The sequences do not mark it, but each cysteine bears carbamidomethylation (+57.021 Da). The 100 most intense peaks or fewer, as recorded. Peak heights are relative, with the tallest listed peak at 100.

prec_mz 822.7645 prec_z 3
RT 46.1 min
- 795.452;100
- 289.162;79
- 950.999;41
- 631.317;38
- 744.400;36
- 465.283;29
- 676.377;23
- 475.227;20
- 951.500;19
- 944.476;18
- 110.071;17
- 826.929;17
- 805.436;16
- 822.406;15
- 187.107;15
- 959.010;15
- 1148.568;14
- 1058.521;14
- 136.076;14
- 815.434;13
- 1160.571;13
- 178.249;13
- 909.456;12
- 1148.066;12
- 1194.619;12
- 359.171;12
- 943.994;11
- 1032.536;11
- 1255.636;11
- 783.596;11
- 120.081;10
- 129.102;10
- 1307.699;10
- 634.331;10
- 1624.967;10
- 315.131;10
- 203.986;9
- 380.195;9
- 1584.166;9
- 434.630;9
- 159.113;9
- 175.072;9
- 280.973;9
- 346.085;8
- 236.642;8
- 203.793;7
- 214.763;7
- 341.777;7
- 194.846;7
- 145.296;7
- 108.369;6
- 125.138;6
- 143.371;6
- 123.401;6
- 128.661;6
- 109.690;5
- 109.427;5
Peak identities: y2 = 289.16 | y4 = 475.23 | y6 = 631.32 | y7 = 744.40 | y8 = 815.43 | y9 = 944.48 | y10 = 1058.52 | b2 = 187.11 | b7 = 676.38 | b12 = 1194.62 | b13 = 1307.70 | y12-NH3 = 1255.64 | a2 = 159.11 | int NEA = 315.13 | H immonium = 110.07 | F immonium = 120.08
ID: SVVPHVGVSFANLTNEAIGVADNR
How sure: probable, 90%
PTMs: none | Formula: C107H172N32O35 | Bond coverage: 11 of 23 | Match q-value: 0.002 | Observed mass: 2465.272 Da | Order not shown by the fragments: S1-V2, V3-G7, V8-N12, G19-V20, A21-D22, N23-R24

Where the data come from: The sample was sourced from Prevotella intermedia ATCC 25611 = DSM 20706. Sample details: strain: ATCC 25611. Peptides were produced with trypsin as the protease. Recorded on Orbitrap Fusion Lumos.